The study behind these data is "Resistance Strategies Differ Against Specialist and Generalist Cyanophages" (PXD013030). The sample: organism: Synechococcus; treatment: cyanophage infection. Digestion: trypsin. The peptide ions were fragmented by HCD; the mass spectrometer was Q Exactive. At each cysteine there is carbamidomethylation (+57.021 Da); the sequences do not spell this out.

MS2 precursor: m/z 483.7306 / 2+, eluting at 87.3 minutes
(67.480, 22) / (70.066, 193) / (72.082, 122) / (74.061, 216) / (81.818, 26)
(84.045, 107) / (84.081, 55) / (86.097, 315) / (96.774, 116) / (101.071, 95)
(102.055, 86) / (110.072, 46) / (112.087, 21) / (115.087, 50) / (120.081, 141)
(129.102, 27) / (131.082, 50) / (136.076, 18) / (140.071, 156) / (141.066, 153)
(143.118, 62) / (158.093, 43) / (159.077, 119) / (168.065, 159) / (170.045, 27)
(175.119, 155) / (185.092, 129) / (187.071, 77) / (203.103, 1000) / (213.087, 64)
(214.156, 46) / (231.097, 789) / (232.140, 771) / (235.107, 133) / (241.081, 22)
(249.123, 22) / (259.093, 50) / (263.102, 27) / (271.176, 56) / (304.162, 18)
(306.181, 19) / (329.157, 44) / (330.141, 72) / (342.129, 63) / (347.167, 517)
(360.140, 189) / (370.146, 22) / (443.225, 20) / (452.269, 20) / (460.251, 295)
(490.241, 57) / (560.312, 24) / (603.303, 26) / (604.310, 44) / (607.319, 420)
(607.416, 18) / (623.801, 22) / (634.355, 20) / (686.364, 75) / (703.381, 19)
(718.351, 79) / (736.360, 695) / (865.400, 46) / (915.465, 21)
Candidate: TEEFLN[+0.9840]GR
Estimated probability: 99%
Mods: deamidation on N6 | Molecular formula: C41H63N11O16 | Calculated mass: 965.4454 Da | Intensity explained: 72% | Bond coverage: 7 of 7 | Precursor neutral mass: 965.447 Da | Residues the ladder does not order: none
Identified fragments:
  74.061 a1
  84.045 immonium E-H2O
  86.097 immonium L/I
  102.055 immonium E
  112.087 immonium R-NH3
  120.081 immonium F
  158.093 y1-NH3
  175.119 y1
  203.103 a2
  213.087 b2-H2O
  231.097 b2
  232.140 y2
  241.081 internal-EE-H2O
  259.093 internal-EE
  304.162 y5++
  329.157 y3-H2O
  330.141 y3-NH3
  342.129 b3-H2O
  347.167 y3
  360.140 b3
  443.225 y4-NH3
  460.251 y4
  607.319 y5
  718.351 y6-H2O
  736.360 y6
  865.400 y7